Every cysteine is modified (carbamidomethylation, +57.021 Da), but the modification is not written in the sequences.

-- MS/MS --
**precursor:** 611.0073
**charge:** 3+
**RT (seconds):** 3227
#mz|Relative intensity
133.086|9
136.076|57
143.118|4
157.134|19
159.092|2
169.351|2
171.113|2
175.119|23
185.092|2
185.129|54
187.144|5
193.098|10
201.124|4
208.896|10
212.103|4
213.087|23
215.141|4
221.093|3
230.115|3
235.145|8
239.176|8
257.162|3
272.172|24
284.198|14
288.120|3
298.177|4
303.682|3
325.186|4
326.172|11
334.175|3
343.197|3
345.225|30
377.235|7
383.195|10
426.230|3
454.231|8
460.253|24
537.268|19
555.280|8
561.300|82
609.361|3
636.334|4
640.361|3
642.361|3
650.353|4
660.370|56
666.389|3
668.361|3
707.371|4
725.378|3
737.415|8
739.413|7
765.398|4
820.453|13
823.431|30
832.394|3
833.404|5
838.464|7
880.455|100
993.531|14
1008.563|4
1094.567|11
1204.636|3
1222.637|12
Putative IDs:
  LAVPDIGATLGYVTDAVR - 0.99
Calculated mass: 1829.9887 Da; Precursor mass error: +6.2 ppm; Cleavages seen: 14 of 17; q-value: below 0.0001; Protein match: Uroporphyrinogen decarboxylase (hemE, A0AB73FQT8); Order not shown by the fragments: L1-A2, P4-D5, A16-V17
Fragment matches: immonium Y (136.076), AV-CO internal (143.118), a2 (157.134), AV internal (171.113), y1 (175.119), PD-CO internal (185.092), b2 (185.129), TL-CO internal (187.144), GY-CO internal (193.098), VT internal (201.124), GAT-H2O internal (212.103), PD internal (213.087), TL internal (215.141), GY internal (221.093), GAT internal (230.115), y2-NH3 (257.162), b3 (284.198), TDA internal (288.120), PDI internal (326.172), LGY internal (334.175), IGAT internal (343.197), y3 (345.225), AVPD internal (383.195), PDIGA internal (454.231), y4 (460.253), PDIGAT internal (555.280), y5 (561.300), b6 (609.361), y6-H2O (642.361), y6 (660.370), b7 (666.389), y13^2 (668.361), b8 (737.415), y15-H2O^2 (765.398), b9-H2O (820.453), y7 (823.431), b9 (838.464), y8 (880.455), y9 (993.531), b11 (1008.563), y12-H2O (1204.636), y12 (1222.637)

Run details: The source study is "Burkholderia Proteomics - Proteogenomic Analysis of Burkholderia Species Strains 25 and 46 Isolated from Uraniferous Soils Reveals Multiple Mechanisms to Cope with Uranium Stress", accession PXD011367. The specimen is from Burkholderia sp. H5.7(2011). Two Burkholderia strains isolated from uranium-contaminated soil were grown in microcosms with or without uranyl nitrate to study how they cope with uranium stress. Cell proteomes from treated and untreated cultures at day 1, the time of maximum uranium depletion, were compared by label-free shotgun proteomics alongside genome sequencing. Sample conditions: strain: SRS-46; genome: SAMN08567954; material: cells; treatment: untreated (no uranium); dose: 0 µM uranium; time: 1 day; medium: 4 M medium with 0.04% yeast extract. The proteins underwent trypsin digestion. Acquisition was done on Q Exactive.